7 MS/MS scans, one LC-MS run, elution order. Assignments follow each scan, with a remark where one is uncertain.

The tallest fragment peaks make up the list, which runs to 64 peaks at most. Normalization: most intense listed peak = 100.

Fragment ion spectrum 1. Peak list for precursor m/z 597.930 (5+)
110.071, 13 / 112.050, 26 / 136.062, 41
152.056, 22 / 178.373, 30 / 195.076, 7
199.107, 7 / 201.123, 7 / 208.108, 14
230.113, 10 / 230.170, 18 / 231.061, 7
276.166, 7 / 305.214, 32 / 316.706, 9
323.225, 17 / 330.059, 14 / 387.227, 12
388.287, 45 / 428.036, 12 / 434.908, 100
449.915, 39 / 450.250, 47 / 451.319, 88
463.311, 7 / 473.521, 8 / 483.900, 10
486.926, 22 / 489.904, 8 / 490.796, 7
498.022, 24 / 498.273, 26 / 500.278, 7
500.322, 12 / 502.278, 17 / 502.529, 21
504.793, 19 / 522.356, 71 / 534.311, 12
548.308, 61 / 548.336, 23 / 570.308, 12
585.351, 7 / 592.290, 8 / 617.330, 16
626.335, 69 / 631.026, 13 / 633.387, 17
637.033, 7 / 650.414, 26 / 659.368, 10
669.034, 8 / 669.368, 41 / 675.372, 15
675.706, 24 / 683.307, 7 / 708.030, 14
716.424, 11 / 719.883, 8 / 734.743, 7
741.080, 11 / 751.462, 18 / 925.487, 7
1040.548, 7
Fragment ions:
305.214 whole tag
451.319 y1
504.793 b6++
522.356 y2
548.308 b7++
626.335 b9-H3PO4++
633.387 y3-NH3
650.414 y3
708.030 b13+++
751.462 y4
Top hit: [TMTpro]-RYPSSISSS[Phospho]PQK[TMTpro]DLTQAK[TMTpro] (leaning, 80%) or [TMTpro]-RYPSSISS[Phospho]SPQK[TMTpro]DLTQAK[TMTpro] (doubtful, 10%)

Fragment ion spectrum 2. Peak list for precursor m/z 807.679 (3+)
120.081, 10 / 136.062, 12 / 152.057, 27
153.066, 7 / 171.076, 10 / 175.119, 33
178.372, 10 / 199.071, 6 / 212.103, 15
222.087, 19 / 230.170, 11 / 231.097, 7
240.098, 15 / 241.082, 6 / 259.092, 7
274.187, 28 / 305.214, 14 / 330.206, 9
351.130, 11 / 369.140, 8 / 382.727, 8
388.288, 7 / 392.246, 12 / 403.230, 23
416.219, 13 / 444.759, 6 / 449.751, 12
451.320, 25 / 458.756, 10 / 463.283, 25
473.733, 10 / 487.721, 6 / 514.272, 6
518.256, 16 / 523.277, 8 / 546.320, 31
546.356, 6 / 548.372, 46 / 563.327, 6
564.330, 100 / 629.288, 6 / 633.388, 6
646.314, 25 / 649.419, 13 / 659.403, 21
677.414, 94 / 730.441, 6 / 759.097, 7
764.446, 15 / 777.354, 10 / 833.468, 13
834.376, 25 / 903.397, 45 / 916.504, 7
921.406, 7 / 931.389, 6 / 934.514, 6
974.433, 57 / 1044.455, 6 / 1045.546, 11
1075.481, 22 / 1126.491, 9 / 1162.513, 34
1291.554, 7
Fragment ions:
175.119 y1
231.097 int TE
274.187 y2
305.214 whole tag
392.246 b1
403.230 y3
463.283 b2
487.721 y9-H3PO4++
518.256 y4
546.320 b3-H2O
564.330 b3
629.288 y5-NH3
646.314 y5
649.419 a4
659.403 b4-H2O
677.414 b4
764.446 b5
777.354 y6
833.468 b6-H3PO4
834.376 y7
903.397 y8-H3PO4
934.514 b7-H3PO4
974.433 y9-H3PO4
1075.481 y10-H3PO4
1162.513 y11-H3PO4
1291.554 y12-H3PO4
Top hit: [TMTpro]-SATLSS[Phospho]TESTAS[Phospho]GMQDEVR (leaning, 80%) or [TMTpro]-SATLSST[Phospho]ESTAS[Phospho]GMQDEVR (doubtful, 15%)

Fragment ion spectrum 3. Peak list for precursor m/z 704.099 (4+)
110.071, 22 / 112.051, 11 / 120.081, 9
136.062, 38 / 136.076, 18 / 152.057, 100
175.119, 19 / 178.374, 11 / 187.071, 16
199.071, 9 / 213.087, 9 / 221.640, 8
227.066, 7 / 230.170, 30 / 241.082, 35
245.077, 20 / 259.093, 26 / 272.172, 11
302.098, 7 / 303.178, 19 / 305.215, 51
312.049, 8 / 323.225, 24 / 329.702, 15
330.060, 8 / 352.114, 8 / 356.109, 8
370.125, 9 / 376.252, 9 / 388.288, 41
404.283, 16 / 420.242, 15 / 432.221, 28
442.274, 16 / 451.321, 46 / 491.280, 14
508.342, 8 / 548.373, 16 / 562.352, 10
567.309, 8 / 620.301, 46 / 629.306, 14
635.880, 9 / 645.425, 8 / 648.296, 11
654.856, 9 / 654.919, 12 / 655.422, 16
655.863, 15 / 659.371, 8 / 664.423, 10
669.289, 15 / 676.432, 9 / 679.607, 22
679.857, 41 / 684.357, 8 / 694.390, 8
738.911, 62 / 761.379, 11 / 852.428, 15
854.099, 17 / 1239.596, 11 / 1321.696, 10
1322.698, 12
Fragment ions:
136.076 immonium Y
175.119 y1
303.178 y2
305.215 whole tag
329.702 b3-H3PO4++
432.221 y3
620.301 b8-H3PO4++
648.296 y5
669.289 b8++
679.607 p-H3PO4++++
679.857 p-H3PO4++++ isotope
738.911 y9++
761.379 y6
852.428 y11-NH3++
1239.596 b8-H3PO4
Top hit: [TMTpro]-RQS[Phospho]SSYEDPWK[TMTpro]ITDEQR (leaning, 75%) or [TMTpro]-RQSS[Phospho]SYEDPWK[TMTpro]ITDEQR (doubtful, 5%) or [TMTpro]-RQSSS[Phospho]YEDPWK[TMTpro]ITDEQR (doubtful, 5%)

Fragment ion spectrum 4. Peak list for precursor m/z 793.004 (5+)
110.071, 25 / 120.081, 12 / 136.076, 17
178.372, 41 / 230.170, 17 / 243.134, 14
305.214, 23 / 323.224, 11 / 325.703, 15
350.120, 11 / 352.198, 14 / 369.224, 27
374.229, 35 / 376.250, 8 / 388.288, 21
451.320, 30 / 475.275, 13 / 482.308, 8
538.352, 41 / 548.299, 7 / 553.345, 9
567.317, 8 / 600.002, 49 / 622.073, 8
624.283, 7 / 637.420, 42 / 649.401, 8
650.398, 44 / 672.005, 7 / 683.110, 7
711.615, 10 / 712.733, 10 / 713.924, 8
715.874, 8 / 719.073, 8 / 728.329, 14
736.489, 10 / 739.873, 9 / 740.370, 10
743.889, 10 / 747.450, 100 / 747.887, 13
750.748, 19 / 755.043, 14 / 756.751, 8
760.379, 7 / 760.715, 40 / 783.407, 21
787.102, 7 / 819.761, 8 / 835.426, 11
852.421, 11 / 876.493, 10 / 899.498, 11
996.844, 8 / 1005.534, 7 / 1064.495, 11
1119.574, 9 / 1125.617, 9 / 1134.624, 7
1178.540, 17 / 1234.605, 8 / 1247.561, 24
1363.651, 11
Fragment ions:
110.071 immonium H
136.076 immonium Y
305.214 whole tag
325.703 y6++
352.198 y3-NH3
369.224 y3
374.229 y7++
475.275 b5++
482.308 y4
553.345 y5
567.317 b7++
650.398 y6
747.450 y7
783.407 b17+++
876.493 y8
899.498 b13-H3PO4++
1005.534 y9
1119.574 y10
1125.617 b17-H3PO4++
1234.605 y11
1363.651 y12
Top hit: [TMTpro]-REYPVPSLPTRQS[Phospho]PLQNHLEDNEEPPALPPR (leaning, 70%) or [TMTpro]-REYPVPSLPT[Phospho]RQSPLQNHLEDNEEPPALPPR (doubtful, 10%) or [TMTpro]-REYPVPS[Phospho]LPTRQSPLQNHLEDNEEPPALPPR (doubtful, 10%)

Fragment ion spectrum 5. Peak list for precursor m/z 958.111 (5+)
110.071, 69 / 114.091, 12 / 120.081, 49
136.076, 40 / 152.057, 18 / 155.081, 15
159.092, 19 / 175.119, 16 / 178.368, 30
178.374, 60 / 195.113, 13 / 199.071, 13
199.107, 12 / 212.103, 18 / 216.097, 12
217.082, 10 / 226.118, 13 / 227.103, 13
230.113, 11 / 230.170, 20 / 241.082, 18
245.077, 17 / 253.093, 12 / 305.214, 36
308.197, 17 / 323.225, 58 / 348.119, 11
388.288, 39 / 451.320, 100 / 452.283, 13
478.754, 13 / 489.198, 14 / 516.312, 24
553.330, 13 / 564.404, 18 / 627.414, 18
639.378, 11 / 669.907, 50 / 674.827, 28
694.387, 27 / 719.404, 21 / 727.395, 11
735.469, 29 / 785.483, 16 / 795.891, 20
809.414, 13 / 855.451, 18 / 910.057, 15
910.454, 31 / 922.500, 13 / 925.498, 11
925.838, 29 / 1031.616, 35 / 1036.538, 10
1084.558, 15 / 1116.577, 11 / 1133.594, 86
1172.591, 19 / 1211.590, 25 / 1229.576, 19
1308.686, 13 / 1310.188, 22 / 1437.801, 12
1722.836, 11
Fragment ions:
120.081 immonium F
226.118 int PGA
305.214 whole tag
308.197 int PPL
451.320 y1
452.283 b1
516.312 y8++
553.330 b2
564.404 y2
627.414 int PPK[TMTpro]
669.907 y11++
727.395 b4
735.469 y4
855.451 b5
1031.616 y8
1084.558 b7
Top hit: [TMTpro]-FTSSQTQS[Phospho]PTPPK[TMTpro]PPSPSFELGLSNFPPLPGAAGNLK[TMTpro] (tentative, 40%) or [TMTpro]-FTSSQTQSPTPPK[TMTpro]PPS[Phospho]PSFELGLSNFPPLPGAAGNLK[TMTpro] (doubtful, 25%) or [TMTpro]-FTSSQTQSPT[Phospho]PPK[TMTpro]PPSPSFELGLSNFPPLPGAAGNLK[TMTpro] (doubtful, 15%) or [TMTpro]-FTSSQTQSPTPPK[TMTpro]PPSPS[Phospho]FELGLSNFPPLPGAAGNLK[TMTpro] (doubtful, 5%) or none of these (doubtful, 15%)

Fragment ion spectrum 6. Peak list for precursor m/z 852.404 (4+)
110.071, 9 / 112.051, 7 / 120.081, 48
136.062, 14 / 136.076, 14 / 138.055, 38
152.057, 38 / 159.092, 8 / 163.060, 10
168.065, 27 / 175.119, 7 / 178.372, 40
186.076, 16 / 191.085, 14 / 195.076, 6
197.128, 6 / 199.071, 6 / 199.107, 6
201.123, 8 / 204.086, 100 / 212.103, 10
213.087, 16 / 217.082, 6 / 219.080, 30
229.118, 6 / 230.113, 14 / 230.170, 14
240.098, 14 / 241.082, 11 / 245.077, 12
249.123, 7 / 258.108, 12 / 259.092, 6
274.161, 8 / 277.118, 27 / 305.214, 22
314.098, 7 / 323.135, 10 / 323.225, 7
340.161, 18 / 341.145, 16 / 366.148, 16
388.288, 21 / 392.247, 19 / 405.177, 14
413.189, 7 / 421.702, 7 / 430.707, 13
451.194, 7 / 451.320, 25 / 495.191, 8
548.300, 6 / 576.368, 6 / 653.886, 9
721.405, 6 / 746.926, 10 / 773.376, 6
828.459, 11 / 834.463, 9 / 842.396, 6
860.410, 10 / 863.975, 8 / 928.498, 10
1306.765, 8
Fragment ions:
136.076 immonium Y
159.092 immonium W
175.119 y1
305.214 whole tag
392.247 b1
548.300 b3-H3PO4
653.886 y8++
746.926 y9++
773.376 y16+++
828.459 y10++
863.975 y11++
928.498 y12++
1306.765 y8
Top hit: [TMTpro]-SS[Phospho]SQDSLDESMEAYWTELENIK[TMTpro]R (tentative, 40%) or [TMTpro]-SSS[Phospho]QDSLDESMEAYWTELENIK[TMTpro]R (doubtful, 30%) or [TMTpro]-SSSQDS[Phospho]LDESMEAYWTELENIK[TMTpro]R (doubtful, 15%) or none of these (doubtful, 15%)

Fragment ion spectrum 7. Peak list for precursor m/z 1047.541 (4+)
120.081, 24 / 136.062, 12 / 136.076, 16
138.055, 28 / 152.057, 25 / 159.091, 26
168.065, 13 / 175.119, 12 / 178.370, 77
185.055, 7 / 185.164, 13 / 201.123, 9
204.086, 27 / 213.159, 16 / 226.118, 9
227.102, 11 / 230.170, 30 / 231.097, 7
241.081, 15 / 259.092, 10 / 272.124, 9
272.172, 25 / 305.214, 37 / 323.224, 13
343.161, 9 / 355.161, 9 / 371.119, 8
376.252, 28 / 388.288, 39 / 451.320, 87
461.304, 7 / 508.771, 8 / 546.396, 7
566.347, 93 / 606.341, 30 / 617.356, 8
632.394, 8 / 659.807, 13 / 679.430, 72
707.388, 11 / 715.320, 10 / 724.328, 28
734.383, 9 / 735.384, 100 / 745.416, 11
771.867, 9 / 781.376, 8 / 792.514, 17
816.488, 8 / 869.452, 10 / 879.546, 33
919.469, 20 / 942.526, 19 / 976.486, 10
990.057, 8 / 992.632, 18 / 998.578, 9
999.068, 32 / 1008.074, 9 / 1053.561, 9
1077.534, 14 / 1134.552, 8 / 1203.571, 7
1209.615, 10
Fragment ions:
185.164 int VL-CO
201.123 int LS
213.159 int VL
227.102 int EP
231.097 int TE
241.081 int EE-H2O
259.092 int EE
305.214 whole tag
343.161 int DQV
376.252 b1
451.320 y1
546.396 int IK[TMTpro]
566.347 y2
606.341 b3
679.430 y3
707.388 a4
735.384 b4
792.514 y4
879.546 y5
919.469 b6
976.486 b7
992.632 y6
1053.561 b15-H3PO4++
1077.534 b8
1134.552 b9
1203.571 b10-H3PO4
Top hit: [TMTpro]-ATEEPSGTGS[Phospho]DELIK[TMTpro]S[Phospho]DQVNGVLVLSLLDK[TMTpro] (confident, 98%)

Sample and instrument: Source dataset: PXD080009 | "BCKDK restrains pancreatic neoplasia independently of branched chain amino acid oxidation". The origin of the sample is Mus musculus. Mouse pancreas tissue from a KRAS G12D PanIN model was analysed to study the role of BCKDK and BCKDH complex loss in pancreatic neoplasia. Phosphopeptides were enriched and quantified with TMT 16-plex labelling. Recorded for this sample: material: pancreas tissue; extract: phosphopeptide enrichment (Fe-NTA). Digestion enzyme: trypsin. The instrument in this experiment was Orbitrap Fusion Lumos; ions were fragmented by HCD.